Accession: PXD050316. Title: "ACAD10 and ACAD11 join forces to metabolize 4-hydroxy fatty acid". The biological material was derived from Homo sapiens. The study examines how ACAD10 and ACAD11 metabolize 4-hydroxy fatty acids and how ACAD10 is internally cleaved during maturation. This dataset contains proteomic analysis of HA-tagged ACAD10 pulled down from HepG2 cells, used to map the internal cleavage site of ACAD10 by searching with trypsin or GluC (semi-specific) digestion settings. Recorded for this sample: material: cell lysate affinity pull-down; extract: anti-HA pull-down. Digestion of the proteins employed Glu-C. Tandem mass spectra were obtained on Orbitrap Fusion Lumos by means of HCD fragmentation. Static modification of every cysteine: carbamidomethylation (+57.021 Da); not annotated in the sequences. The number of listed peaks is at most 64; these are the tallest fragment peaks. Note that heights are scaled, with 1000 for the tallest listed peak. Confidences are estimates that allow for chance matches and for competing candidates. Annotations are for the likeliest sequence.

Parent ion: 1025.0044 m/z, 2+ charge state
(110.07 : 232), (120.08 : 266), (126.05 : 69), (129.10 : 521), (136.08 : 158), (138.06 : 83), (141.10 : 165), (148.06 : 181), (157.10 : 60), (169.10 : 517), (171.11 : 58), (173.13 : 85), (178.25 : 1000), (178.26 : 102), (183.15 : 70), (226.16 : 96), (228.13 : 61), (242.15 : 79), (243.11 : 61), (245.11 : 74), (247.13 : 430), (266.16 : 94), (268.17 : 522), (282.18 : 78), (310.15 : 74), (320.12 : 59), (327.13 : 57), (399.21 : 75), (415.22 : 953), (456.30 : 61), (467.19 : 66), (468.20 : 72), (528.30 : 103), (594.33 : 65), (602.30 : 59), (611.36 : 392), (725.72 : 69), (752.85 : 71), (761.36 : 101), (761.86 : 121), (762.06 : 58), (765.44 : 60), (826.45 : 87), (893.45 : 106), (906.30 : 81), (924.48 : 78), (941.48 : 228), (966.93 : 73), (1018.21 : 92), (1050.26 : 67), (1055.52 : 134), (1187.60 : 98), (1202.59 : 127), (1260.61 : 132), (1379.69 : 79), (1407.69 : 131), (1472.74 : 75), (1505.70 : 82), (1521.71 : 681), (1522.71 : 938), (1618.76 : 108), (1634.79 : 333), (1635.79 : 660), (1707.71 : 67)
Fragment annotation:
ion	m/z
y1 +E	148.06
y2 +V	247.13
y4 +PA	415.22
y5 +L	528.30
b2 +NQ	243.11
b3 +R	399.21
b5 +LV	611.36
b7 +SQ	826.45
b8 +D	941.48
b9 +N	1055.52
b10 +F	1202.59
b13 +GFD	1521.71
b13²⁺	761.36
b14 +L	1634.79
b13-NH3²⁺	752.85
int. PAV	268.17
int. LPA	282.18
int. GFD	320.12
int. FGFD	467.19
imm(F)	120.08
b13²⁺ M+1	761.86
b13 M+1	1522.71
Candidate peptides:
  NQRLVSQDNFGFDLPAVE (confident)
Elemental formula: C90H137N25O30
Theoretical neutral mass: 2047.9963 Da
Precursor mass error: -1.0 ppm
Backbone bonds with an ion: 11 of 17
Protein's organism: Homo sapiens
Precursor neutral mass: 2047.994 Da